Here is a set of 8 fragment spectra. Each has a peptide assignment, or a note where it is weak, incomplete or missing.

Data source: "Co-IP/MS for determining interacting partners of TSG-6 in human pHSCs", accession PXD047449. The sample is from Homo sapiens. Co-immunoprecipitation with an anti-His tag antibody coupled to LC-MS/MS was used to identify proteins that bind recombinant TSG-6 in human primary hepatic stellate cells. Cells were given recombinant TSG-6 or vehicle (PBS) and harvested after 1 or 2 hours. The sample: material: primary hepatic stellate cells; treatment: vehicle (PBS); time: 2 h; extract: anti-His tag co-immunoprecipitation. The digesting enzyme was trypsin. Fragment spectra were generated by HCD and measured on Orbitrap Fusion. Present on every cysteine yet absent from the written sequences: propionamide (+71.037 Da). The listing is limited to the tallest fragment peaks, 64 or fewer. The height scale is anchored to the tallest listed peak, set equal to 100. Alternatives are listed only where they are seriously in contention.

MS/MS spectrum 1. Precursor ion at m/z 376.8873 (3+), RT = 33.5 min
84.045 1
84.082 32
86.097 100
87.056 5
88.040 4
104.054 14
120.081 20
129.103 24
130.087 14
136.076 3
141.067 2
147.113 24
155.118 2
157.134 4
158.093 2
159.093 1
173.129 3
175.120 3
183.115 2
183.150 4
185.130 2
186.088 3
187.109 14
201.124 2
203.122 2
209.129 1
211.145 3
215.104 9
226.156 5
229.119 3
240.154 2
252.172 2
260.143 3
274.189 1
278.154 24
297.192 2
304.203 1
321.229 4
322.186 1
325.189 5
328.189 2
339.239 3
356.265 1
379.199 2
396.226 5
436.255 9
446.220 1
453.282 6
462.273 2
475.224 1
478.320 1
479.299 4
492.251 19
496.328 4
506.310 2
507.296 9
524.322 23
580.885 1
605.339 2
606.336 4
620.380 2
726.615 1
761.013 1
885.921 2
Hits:
#1 KPLNALDVMK (confident)
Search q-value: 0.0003 | Protein match: Synaptopodin-2 (SYNPO2, Q9UMS6) | Protein positions: 957-966
Peak annotations:
84.045 1 none
84.082 32 imm K-NH3
86.097 100 imm L/I
87.056 5 imm N
88.040 4 imm D
104.054 14 imm M
120.081 20 none
129.103 24 y1-H2O
130.087 14 y1-NH3
136.076 3 none
141.067 2 none
147.113 24 y1
155.118 2 none
157.134 4 int AL-CO
158.093 2 int NA-CO
159.093 1 none
173.129 3 none
175.120 3 none
183.115 2 none
183.150 4 int PL-CO
185.130 2 int AL
186.088 3 int NA
187.109 14 int DV-CO
201.124 2 int LD-CO
203.122 2 none
209.129 1 b2-NH3
211.145 3 int PL
215.104 9 int DV
226.156 5 b2
229.119 3 int LD
240.154 2 none
252.172 2 none
260.143 3 y2-H2O
274.189 1 none
278.154 24 y2
297.192 2 none
304.203 1 none
321.229 4 b3-H2O
322.186 1 none
325.189 5 int PLN
328.189 2 int LDV
339.239 3 b3
356.265 1 none
379.199 2 none
396.226 5 int PLNA
436.255 9 b4-NH3
446.220 1 none
453.282 6 b4
462.273 2 none
475.224 1 y4-NH3
478.320 1 none
479.299 4 none
492.251 19 y4
496.328 4 a5
506.310 2 b5-H2O
507.296 9 b5-NH3
524.322 23 b5
580.885 1 none
605.339 2 y5
606.336 4 none
620.380 2 b6-NH3
726.615 1 none
761.013 1 none
885.921 2 none

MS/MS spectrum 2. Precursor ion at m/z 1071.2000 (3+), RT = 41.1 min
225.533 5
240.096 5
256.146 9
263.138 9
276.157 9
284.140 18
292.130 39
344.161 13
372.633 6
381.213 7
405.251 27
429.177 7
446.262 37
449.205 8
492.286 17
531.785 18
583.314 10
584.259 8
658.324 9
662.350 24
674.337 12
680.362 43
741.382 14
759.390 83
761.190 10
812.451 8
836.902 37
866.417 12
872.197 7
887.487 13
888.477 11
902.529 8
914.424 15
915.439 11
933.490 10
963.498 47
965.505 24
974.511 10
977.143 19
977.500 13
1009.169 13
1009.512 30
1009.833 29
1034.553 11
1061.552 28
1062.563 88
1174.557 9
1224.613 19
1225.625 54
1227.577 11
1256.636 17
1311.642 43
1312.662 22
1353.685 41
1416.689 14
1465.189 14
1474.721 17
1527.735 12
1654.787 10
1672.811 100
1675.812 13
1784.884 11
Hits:
#1 SVPPPISTSPWVYQPTYSYSSKPTDGLEK (fairly confident)
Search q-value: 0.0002 | Protein match: Isoform 2 of Synaptopodin-2 (SYNPO2, Q9UMS6-2) | Protein positions: 1096-1124
Peak annotations:
225.533 5 none
240.096 5 none
256.146 9 none
263.138 9 none
276.157 9 y2
284.140 18 none
292.130 39 none
344.161 13 none
372.633 6 none
381.213 7 b4
405.251 27 int PPPI
429.177 7 none
446.262 37 y4
449.205 8 int PTYS
492.286 17 int PPPIS
531.785 18 none
583.314 10 none
584.259 8 none
658.324 9 none
662.350 24 none
674.337 12 none
680.362 43 none
741.382 14 y7-H2O
759.390 83 y7
761.190 10 none
812.451 8 none
836.902 37 y15(2+)
866.417 12 none
872.197 7 none
887.487 13 y8
888.477 11 none
902.529 8 none
914.424 15 none
915.439 11 none
933.490 10 none
963.498 47 none
965.505 24 none
974.511 10 y9
977.143 19 none
977.500 13 none
1009.169 13 y27(3+)
1009.512 30 y27(3+)+i
1009.833 29 none
1034.553 11 none
1061.552 28 y10
1062.563 88 none
1174.557 9 none
1224.613 19 y11
1225.625 54 none
1227.577 11 none
1256.636 17 none
1311.642 43 y12
1312.662 22 none
1353.685 41 none
1416.689 14 none
1465.189 14 none
1474.721 17 y13
1527.735 12 none
1654.787 10 y15-H2O
1672.811 100 y15
1675.812 13 none
1784.884 11 none

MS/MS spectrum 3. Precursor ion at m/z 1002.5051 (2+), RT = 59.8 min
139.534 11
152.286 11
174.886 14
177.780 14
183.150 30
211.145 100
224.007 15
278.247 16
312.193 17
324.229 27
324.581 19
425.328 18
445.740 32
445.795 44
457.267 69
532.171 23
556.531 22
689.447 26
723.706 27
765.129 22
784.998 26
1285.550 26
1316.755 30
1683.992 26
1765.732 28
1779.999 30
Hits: unknown

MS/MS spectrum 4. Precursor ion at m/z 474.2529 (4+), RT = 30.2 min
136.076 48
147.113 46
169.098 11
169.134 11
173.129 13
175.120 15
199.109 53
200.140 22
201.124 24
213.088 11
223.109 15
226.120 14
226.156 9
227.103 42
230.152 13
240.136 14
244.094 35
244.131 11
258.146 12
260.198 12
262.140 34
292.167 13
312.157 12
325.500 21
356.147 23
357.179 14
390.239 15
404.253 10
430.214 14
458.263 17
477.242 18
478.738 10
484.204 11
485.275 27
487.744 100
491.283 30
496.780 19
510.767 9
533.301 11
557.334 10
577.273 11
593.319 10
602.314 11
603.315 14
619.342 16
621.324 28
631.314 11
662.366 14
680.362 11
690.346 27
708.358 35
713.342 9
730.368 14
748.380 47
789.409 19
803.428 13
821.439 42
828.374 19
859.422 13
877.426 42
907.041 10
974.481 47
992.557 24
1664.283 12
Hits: not identified

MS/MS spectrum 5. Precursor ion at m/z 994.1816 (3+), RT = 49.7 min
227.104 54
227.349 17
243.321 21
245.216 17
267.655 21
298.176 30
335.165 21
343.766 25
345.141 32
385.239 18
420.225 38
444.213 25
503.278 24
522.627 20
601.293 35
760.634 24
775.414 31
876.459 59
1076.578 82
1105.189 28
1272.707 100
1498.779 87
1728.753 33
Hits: unidentified

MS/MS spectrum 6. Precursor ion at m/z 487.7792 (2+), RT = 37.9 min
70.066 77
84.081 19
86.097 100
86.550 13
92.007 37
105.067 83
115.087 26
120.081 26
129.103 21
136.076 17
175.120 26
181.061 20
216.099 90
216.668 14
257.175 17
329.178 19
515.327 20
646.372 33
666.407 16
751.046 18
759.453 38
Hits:
#1 SQLMNLIR (leaning)
Peak annotations:
70.066 77 none
84.081 19 none
86.097 100 imm L/I
86.550 13 none
92.007 37 none
105.067 83 none
115.087 26 none
120.081 26 none
129.103 21 none
136.076 17 none
175.120 26 y1
181.061 20 none
216.099 90 b2
216.668 14 none
257.175 17 none
329.178 19 b3
515.327 20 y4
646.372 33 y5
666.407 16 none
751.046 18 none
759.453 38 y6

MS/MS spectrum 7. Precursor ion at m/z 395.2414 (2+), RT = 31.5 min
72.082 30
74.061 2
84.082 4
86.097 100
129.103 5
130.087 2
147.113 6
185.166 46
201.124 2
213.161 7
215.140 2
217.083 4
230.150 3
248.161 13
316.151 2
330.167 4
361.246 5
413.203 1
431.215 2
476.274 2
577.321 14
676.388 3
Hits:
#1 LVTDLTK (confident)
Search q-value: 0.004
Peak annotations:
72.082 30 imm V
74.061 2 imm T
84.082 4 imm K-NH3
86.097 100 imm L/I
129.103 5 y1-H2O
130.087 2 y1-NH3
147.113 6 y1
185.166 46 a2
201.124 2 int VT
213.161 7 b2
215.140 2 int LT
217.083 4 int TD
230.150 3 y2-H2O
248.161 13 y2
316.151 2 int VTD
330.167 4 int TDL
361.246 5 y3
413.203 1 none
431.215 2 int TDLT
476.274 2 y4
577.321 14 y5
676.388 3 y6

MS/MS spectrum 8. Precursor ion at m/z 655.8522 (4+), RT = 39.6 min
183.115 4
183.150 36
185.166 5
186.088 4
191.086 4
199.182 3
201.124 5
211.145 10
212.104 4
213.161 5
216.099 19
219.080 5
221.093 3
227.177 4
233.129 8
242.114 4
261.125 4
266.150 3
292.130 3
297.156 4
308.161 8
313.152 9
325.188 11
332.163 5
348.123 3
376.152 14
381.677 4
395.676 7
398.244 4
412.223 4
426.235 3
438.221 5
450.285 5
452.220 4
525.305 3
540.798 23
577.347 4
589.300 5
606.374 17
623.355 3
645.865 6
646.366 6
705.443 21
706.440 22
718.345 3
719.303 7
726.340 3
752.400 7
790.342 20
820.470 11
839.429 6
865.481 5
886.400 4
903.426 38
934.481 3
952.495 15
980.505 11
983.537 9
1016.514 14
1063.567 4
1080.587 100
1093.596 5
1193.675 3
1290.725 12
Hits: no peptide assigned